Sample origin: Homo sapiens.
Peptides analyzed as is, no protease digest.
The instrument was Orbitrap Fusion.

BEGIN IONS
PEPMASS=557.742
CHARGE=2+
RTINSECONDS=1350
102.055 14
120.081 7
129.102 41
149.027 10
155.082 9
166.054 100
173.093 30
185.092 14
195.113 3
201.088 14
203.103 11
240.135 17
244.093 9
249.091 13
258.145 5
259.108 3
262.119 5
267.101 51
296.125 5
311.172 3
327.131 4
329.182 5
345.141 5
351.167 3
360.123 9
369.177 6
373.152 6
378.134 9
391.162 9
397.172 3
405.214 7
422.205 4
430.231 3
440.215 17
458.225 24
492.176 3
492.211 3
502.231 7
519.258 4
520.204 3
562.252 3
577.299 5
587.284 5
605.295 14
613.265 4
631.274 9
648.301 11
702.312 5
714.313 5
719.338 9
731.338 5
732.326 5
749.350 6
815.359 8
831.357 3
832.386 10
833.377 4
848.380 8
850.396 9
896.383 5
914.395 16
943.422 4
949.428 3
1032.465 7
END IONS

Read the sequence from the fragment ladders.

The precursor ion at m/z 557.742 carries charge 2+, so its neutral mass is 1113.469 Da.

The y series is read from the C-terminus and starts from water plus a proton (19.018):
y1 166.054: +147.036 = M(+15.99)
y2 267.101: +101.047 = T
y(n) 914.395: +647.294 = residues not identified by this step
Last y -> MH+ (whole peptide): 200.08 = possibly A + E, or C + P (order not shown)

Reading from the N-terminal end, the b series starts at a proton (1.007):
b2 201.088: +200.081 = possibly A + E, or C + P (order not shown)
b3 329.182: +128.094 = K
b4 458.225: +129.043 = E
b5 605.295: +147.070 = F
b6 719.338: +114.043 = N
b7 848.380: +129.042 = E
b8 949.428: +101.048 = T
Subtracting water and the last b ion from MH+: 147.04 = M(+15.99)

Result: <gap 200.081>KEFNETM(ox), incomplete where a mass is shown.

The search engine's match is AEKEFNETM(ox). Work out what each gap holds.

- AE: calculated 200.080, observed 200.081
Peptide mass: 1113.465 Da (calculated).

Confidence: high, 99%
Ion assignments:
166.054,y1
267.101,y2
914.395,y7
201.088,b2
329.182,b3
458.225,b4
605.295,b5
719.338,b6
848.380,b7
949.428,b8
203.103,y2-64
249.091,y2-18
378.134,y3-18
492.176,y4-18
850.396,y7-64
896.383,y7-18
311.172,b3-18
440.215,b4-18
587.284,b5-18
702.312,b6-17
351.167,b6-18^2
831.357,b7-17
173.093,a2
430.231,a4
577.299,a5
240.135,int. EK-18
244.093,int. NE
258.145,int. EK
262.119,int. FN
327.131,int. NET-18
345.141,int. NET
373.152,int. EFN-18
391.162,int. EFN
405.214,int. KEF
492.211,int. FNET
519.258,int. KEFN
520.204,int. EFNE
102.055,imm(E)
120.081,imm(F)